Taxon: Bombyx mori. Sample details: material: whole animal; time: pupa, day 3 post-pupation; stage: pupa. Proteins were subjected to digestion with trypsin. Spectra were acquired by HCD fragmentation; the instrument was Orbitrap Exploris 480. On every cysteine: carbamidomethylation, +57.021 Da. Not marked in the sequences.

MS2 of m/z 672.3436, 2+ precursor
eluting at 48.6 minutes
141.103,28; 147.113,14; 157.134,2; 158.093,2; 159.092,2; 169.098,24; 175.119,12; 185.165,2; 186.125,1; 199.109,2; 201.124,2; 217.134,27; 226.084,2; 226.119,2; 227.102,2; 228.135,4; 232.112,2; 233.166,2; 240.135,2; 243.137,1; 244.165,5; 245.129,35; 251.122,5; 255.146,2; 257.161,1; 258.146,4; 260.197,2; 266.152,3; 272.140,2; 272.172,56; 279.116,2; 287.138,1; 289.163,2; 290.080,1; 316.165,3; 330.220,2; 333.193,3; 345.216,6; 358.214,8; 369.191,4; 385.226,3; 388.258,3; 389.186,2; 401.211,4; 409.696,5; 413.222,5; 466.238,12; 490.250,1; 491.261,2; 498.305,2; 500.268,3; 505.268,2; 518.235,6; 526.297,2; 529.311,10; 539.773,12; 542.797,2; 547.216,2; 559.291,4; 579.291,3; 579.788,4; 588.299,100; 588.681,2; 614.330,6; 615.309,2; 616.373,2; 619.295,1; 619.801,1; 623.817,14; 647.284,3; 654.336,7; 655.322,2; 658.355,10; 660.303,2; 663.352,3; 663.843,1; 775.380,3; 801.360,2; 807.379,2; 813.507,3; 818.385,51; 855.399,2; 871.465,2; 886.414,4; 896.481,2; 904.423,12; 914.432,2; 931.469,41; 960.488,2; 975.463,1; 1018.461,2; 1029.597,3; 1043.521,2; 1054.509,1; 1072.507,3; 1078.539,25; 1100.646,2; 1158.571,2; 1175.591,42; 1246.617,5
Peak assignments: {"141.103": "a2", "158.093": "y1-NH3", "169.098": "b2", "175.119": "y1", "199.109": "internal EP-CO", "217.134": "internal PF-CO", "227.102": "internal EP", "240.135": "internal EK-H2O", "245.129": "internal PF", "255.146": "y2-NH3", "258.146": "internal EK", "266.152": "b3", "272.172": "y2", "290.080": "internal CE", "316.165": "internal APF", "358.214": "internal PFI", "385.226": "a4", "401.211": "y3", "409.696": "y6++", "413.222": "b4", "466.238": "y7++", "529.311": "y4", "539.773": "y8++", "547.216": "internal CEKE", "579.291": "y9-H2O++", "579.788": "y9-NH3++", "588.299": "y9++", "615.309": "y10-NH3++", "623.817": "y10++", "647.284": "internal PFICE", "658.355": "y5", "775.380": "internal PFICEK", "801.360": "y6-NH3", "818.385": "y6", "931.469": "y7", "1054.509": "b9-H2O", "1072.507": "b9", "1078.539": "y8", "1158.571": "y9-NH3", "1175.591": "y9", "1246.617": "y10"}
Proposed peptides:
* PAPFICEKEPR (high)
Molecular formula: C60H94N16O17S | Mass error: +1.7 ppm | Explained intensity: 78% | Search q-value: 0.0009